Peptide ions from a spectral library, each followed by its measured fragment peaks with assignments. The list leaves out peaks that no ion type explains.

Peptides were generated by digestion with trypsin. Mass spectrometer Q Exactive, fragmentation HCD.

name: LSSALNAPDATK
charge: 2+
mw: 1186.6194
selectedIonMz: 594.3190
mz: [129.102, 130.086, 131.082, 141.066, 145.097, 147.113, 159.077, 173.092, 173.128, 183.113, 186.088, 201.123, 213.088, 228.098, 228.134, 230.150, 246.108, 248.160, 254.149, 270.146, 272.159, 284.123, 299.172, 319.198, 331.200, 341.182, 359.192, 385.172, 513.264, 531.276, 602.316, 699.332, 716.357, 829.443, 869.444, 900.486, 970.487, 987.509, 1074.537]
height: [379, 66, 93, 58, 84, 109, 155, 126, 510, 279, 56, 797, 100, 153, 87, 56, 135, 115, 211, 329, 60, 115, 71, 222, 59, 227, 146, 101, 98, 999, 573, 141, 991, 510, 64, 266, 74, 411, 282]
annotation: ["y_1-18", "y_1-17", "SA-28 internal", "SA-18 internal", "AT-28 internal", "y_1", "SA internal", "AT internal", "a_2", "b_2-18", "NA internal", "b_2", "PD internal", "SSA-18 internal", "LN internal", "y_2-18", "SSA internal", "y_2", "SAL-18 internal", "b_3-18", "SAL internal", "APD internal", "ALN internal", "y_3", "a_4", "b_4-18", "b_4", "PDAT internal", "y_5-18", "y_5", "y_6", "y_7-17", "y_7", "y_8", "b_9", "y_9", "y_10-17", "y_10", "y_11"]
Conf.: 99%

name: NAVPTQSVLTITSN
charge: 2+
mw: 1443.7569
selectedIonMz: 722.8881
mz: [133.061, 158.093, 161.092, 169.062, 169.133, 171.077, 171.112, 181.097, 186.088, 187.108, 187.144, 189.087, 197.128, 199.107, 202.082, 203.066, 215.139, 216.098, 220.093, 257.161, 267.145, 268.130, 285.156, 298.176, 303.130, 309.156, 316.184, 321.141, 327.167, 414.199, 429.270, 434.227, 513.265, 535.270, 611.317, 626.350, 648.354, 698.345, 797.414, 993.536, 994.521, 1011.532]
height: [839, 324, 136, 31, 30, 53, 43, 45, 677, 33, 123, 270, 70, 63, 124, 267, 167, 38, 598, 81, 144, 208, 999, 53, 118, 250, 45, 389, 389, 158, 28, 46, 195, 50, 36, 240, 36, 35, 43, 53, 48, 28]
annotation: ["y_1", "a_2", "TS-28 internal", "b_2-17", "VP-28 internal", "TS-18 internal", "AV internal", "PT-18 internal", "b_2", "SV internal", "LT-28 internal", "TS internal", "VP internal", "PT internal", "y_2-18", "y_2-17", "LT internal", "QS internal", "y_2", "a_3", "b_3-18", "b_3-17", "b_3", "VPT internal", "y_3-18", "PTQ-18 internal", "TIT internal", "y_3", "PTQ internal", "PTQS internal", "LTIT internal", "y_4", "PTQSV internal", "y_5", "b_6", "PTQSVL internal", "y_6", "b_7", "b_8", "b_10-18", "b_10-17", "b_10"]
Conf.: 99%

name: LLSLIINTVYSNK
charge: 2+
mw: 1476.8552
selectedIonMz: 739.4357
mz: [129.103, 130.086, 136.076, 147.113, 173.129, 183.113, 199.181, 201.124, 216.099, 227.176, 228.134, 244.130, 261.156, 296.197, 297.157, 311.172, 314.207, 315.166, 329.184, 340.259, 348.188, 399.297, 409.280, 427.292, 428.248, 442.267, 478.231, 493.241, 494.227, 511.251, 512.383, 522.365, 540.377, 610.321, 711.367, 807.405, 808.384, 825.412, 920.483, 921.473, 938.496, 1034.550, 1051.581, 1164.668, 1251.692]
height: [202, 39, 77, 76, 189, 31, 999, 281, 48, 561, 35, 37, 104, 585, 51, 55, 646, 70, 61, 32, 237, 111, 307, 231, 46, 28, 36, 34, 37, 468, 59, 66, 55, 121, 167, 39, 80, 380, 41, 78, 582, 34, 314, 84, 284]
annotation: ["y_1-18", "y_1-17", "immonium Y", "y_1", "LS-28 internal", "LS-18 internal", "a_2", "LS internal", "NT internal", "b_2", "IN internal", "y_2-17", "y_2", "b_3-18", "NTV-18 internal", "INT-18 internal", "b_3", "NTV internal", "INT internal", "LII internal", "y_3", "a_4", "b_4-18", "b_4", "INTV internal", "IINT internal", "NTVY internal", "y_4-18", "y_4-17", "y_4", "a_5", "b_5-18", "b_5", "y_5", "y_6", "y_7-18", "y_7-17", "y_7", "y_8-18", "y_8-17", "y_8", "y_9-17", "y_9", "y_10", "y_11"]
Conf.: 99%

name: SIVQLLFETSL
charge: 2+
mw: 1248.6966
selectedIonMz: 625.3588
mz: [120.081, 132.102, 161.092, 171.076, 173.129, 189.087, 199.181, 201.123, 213.087, 214.156, 219.134, 227.176, 228.134, 231.098, 233.165, 242.149, 249.123, 261.161, 277.118, 282.181, 300.191, 302.172, 320.181, 341.218, 355.233, 360.156, 374.246, 378.165, 390.201, 410.240, 428.250, 431.214, 449.227, 454.301, 491.251, 503.289, 513.340, 523.324, 541.335, 578.283, 596.294, 636.408, 654.420]
height: [253, 445, 110, 77, 999, 320, 25, 700, 76, 43, 763, 80, 396, 44, 74, 111, 86, 114, 281, 51, 144, 52, 175, 274, 122, 118, 43, 110, 64, 168, 159, 34, 33, 80, 32, 33, 65, 199, 254, 82, 27, 79, 95]
annotation: ["immonium F", "y_1", "TS-28 internal", "TS-18 internal", "a_2", "TS internal", "LL-28 internal", "b_2", "ET-18 internal", "QL-28 internal", "y_2", "LL internal", "VQ internal", "ET internal", "LF-28 internal", "QL internal", "FE-28 internal", "LF internal", "FE internal", "b_3-18", "b_3", "y_3-18", "y_3", "IVQ internal", "QLL internal", "FET-18 internal", "LLF internal", "FET internal", "LFE internal", "b_4-18", "b_4", "y_4-18", "y_4", "IVQL internal", "LFET internal", "LLFE internal", "a_5", "b_5-18", "b_5", "y_5-18", "y_5", "b_6-18", "b_6"]
Conf.: 99%